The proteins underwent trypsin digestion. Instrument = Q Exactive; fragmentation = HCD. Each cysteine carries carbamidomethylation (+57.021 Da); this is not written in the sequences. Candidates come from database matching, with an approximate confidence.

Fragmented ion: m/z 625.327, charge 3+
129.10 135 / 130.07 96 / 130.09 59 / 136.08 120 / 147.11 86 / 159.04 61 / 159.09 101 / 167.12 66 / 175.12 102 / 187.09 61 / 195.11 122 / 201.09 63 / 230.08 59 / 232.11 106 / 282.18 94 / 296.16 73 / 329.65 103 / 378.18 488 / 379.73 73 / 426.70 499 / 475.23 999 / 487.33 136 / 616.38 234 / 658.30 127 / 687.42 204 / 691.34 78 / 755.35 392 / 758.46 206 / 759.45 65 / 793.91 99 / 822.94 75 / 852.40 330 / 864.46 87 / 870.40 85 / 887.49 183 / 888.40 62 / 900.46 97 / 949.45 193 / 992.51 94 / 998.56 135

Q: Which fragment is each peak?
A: y1 = 147.11 | y4 = 487.33 | y5 = 616.38 | y6 = 687.42 | y7 = 758.46 | y7²⁺ = 379.73 | y8 = 887.49 | y15²⁺ = 822.94 | b1 = 159.04 | b2 = 230.08 | b8 = 888.40 | y1-H2O = 129.10 | y1-NH3 = 130.09 | b8-H2O = 870.40

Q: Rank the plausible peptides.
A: (+43.01)-DATNDKVTVEAAEAIRK [0.85]

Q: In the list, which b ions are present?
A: b1, b2 and b8.

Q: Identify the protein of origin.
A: Isocitrate dehydrogenase [NADP] (NEMVEDRAFT_v1g205753, A7S2F7), residues 33 to 49.